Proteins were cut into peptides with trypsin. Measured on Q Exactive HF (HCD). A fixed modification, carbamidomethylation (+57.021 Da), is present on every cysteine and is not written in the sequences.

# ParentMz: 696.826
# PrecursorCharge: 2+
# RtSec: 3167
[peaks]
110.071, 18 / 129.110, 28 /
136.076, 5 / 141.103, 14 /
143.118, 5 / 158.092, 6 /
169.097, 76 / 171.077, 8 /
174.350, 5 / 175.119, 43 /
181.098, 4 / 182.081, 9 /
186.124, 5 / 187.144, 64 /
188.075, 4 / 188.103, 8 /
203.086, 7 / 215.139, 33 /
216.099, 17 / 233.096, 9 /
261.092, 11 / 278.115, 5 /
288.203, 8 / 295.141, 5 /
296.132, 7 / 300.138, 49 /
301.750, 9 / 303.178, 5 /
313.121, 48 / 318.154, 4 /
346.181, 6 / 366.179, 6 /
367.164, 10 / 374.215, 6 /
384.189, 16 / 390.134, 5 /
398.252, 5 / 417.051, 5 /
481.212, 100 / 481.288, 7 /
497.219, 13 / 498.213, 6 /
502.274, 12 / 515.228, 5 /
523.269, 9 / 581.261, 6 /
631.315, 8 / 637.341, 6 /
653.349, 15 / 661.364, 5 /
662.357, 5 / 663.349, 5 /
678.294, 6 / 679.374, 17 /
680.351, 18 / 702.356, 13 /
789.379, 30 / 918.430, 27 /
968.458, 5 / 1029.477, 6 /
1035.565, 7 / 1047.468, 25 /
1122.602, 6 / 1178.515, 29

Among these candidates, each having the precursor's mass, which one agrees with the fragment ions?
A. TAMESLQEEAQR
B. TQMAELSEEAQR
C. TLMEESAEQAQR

Option: C; peptide: TLMEESAEQAQR. b and y ions matched in the spectrum: 3 for A, 3 for B and 12 for C.

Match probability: 99%
Identified fragments: 158.092 y1-NH3+, 175.119 y1+, 187.144 a2+, 215.139 b2+, 303.178 y2+, 346.181 b3+, 374.215 y3+, 390.134 internal-MEE, 502.274 y4+, 515.228 y9-H2O++, 631.315 y5+, 702.356 y6+, 789.379 y7+, 918.430 y8+, 1029.477 y9-H2O+, 1047.468 y9+, 1178.515 y10+